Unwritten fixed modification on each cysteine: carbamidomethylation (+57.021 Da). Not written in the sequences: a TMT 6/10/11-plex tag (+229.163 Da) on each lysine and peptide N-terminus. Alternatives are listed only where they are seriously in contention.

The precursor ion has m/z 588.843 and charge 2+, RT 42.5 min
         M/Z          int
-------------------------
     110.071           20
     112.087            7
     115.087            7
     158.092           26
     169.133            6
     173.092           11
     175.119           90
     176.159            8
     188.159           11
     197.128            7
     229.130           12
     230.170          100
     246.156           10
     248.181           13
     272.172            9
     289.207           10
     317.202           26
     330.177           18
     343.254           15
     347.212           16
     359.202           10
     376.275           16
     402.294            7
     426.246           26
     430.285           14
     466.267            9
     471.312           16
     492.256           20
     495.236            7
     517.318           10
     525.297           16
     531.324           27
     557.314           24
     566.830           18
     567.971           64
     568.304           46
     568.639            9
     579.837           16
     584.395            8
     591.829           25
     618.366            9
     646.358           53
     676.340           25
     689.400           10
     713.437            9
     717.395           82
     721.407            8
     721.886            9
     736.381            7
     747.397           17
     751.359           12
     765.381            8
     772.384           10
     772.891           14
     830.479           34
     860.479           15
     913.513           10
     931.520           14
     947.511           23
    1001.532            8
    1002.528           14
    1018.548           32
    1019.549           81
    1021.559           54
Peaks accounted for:
R-NH3 immonium	112.087
y_1-NH3+	158.092
y_1+	175.119
y_2-NH3+	229.130
tag ion	230.170
y_2+	246.156
a_1+	289.207
b_1+	317.202
y_3-NH3+	330.177
a_2+	402.294
b_2+	430.285
b_3+	517.318
y_5+	531.324
parent-H2O++	579.837
a_4+	618.366
b_4+	646.358
a_5+	689.400
b_5+	717.395
y_7+	747.397
b_6+	830.479
y_8+	860.479
b_7-H2O+	913.513
b_7+	931.520
Possible peptides:
- SLSEAITAR [0.99]
Modifications: only the fixed ones; Molecular formula: C47[13C]4H90N13[15N]O17; Matched intensity: 45%; Cleavages seen: 8 of 8; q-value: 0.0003; Neutral mass: 1175.671 Da; Termini: one end was not made by the enzyme

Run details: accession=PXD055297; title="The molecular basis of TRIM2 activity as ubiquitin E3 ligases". The study's record names Homo sapiens and Mus musculus. Experimental condition: method: TMT isobaric labelling, high pH reversed-phase fractionation, nanoLC-MS/MS DDA; fraction: fraction 10. Protein cleavage by trypsin. The fragments were produced by HCD.